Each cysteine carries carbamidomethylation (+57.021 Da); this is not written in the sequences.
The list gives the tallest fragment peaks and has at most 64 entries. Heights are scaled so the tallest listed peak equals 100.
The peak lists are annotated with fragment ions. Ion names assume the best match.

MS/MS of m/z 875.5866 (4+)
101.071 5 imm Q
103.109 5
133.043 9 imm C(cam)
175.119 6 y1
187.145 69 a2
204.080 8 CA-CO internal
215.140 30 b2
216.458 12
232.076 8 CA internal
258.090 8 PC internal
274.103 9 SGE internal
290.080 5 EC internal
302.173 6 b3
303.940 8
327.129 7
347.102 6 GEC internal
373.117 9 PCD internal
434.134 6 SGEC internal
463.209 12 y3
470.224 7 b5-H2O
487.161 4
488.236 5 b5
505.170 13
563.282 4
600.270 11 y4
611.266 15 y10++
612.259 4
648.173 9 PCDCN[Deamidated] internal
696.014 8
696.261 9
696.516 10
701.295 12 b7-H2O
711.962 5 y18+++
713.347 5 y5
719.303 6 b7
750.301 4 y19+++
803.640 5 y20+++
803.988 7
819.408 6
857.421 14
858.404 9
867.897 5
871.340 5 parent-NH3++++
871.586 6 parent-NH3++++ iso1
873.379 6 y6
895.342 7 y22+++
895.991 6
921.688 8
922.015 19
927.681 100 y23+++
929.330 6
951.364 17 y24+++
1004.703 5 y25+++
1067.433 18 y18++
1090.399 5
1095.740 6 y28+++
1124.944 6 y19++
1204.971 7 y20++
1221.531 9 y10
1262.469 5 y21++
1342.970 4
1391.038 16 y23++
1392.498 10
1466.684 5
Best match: TLSGECAPCDCN[Deamidated]GNSHECLDGSGFCLHCQR, high, 98%
Monoisotopic mass: 3498.3210 Da; Mass error: -1.1 ppm; Intensity explained: 72%; Bond coverage: 16 of 29; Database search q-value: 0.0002; Protein match: Laminin subunit alpha-4 (Lama4, P97927); Position in protein: 74-103; Organism: Mus musculus; Measured neutral mass: 3498.317 Da; Order not shown by the fragments: T1-L2, G4-E5, G13-D20, G21-F24, C28-Q29

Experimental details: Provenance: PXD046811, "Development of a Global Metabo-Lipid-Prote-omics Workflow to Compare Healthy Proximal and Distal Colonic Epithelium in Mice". This sample is of Mus musculus origin. Recorded for this sample: genotype: wild type; health: healthy. Proteolysis was carried out with trypsin. Instrument: Q Exactive HF-X; fragmentation: HCD.